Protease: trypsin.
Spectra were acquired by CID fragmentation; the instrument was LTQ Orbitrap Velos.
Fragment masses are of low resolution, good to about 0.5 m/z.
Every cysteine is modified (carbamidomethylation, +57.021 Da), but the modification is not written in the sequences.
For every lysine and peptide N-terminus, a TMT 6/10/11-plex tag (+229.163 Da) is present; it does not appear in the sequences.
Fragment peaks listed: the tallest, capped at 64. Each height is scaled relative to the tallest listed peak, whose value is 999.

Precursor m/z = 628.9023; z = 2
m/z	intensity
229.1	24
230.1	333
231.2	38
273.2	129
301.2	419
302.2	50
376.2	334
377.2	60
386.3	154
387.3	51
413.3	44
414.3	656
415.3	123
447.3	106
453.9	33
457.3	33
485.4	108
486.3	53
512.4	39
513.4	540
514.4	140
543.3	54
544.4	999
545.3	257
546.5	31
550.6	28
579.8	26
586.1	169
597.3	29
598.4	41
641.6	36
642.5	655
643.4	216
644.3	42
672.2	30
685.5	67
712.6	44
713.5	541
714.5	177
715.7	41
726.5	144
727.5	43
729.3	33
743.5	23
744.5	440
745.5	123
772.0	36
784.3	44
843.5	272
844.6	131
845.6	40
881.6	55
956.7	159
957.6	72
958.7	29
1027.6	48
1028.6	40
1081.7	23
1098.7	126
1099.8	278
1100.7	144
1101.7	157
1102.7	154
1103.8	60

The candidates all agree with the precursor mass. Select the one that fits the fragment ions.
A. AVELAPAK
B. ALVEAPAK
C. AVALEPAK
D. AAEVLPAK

B. In terms of matched b and y ions, the counts are 8 for A, 12 for B, 7 for C and 7 for D.

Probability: 99%
Ion assignments: a1 (273.2); b1 (301.2); y1 (376.2); y1+i (377.2); a2 (386.3); b2 (414.3); b2+i (415.3); y2 (447.3); a3 (485.4); b3 (513.4); b3+i (514.4); y3 (544.4); y3+i (545.3); y4-NH3 (598.4); b4 (642.5); b4+i (643.4); a5 (685.5); b5 (713.5); b5+i (714.5); y5-H2O (726.5); y5 (744.5); y5+i (745.5); y6 (843.5); y6+i (844.6); b7 (881.6); y7 (956.7); y7+i (957.6)